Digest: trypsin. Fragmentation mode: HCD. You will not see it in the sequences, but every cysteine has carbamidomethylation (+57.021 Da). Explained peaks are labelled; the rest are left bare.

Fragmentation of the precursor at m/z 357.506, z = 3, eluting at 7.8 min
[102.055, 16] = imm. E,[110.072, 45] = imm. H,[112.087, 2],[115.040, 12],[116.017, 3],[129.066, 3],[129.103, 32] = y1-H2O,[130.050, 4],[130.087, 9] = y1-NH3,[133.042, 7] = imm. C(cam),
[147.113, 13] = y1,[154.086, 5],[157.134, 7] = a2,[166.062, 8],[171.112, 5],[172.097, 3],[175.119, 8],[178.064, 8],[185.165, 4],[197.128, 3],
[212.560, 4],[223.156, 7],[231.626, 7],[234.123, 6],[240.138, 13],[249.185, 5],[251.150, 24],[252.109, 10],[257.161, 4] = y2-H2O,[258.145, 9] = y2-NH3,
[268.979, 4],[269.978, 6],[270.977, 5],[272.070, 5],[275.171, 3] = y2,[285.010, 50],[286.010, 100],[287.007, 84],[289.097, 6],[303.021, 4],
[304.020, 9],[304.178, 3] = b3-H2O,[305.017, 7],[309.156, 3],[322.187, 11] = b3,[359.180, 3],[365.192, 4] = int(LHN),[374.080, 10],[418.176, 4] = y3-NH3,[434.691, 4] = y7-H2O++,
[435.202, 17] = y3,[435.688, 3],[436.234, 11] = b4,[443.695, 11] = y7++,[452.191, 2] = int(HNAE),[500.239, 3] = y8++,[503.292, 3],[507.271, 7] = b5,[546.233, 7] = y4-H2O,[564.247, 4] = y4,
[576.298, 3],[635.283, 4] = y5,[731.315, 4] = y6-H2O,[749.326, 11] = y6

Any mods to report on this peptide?
Negative.

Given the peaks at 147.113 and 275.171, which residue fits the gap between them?
The interval measures 128.058 and matches glutamine (Q), residue mass 128.059.

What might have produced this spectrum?
ALHNAECQK - almost certain, 99%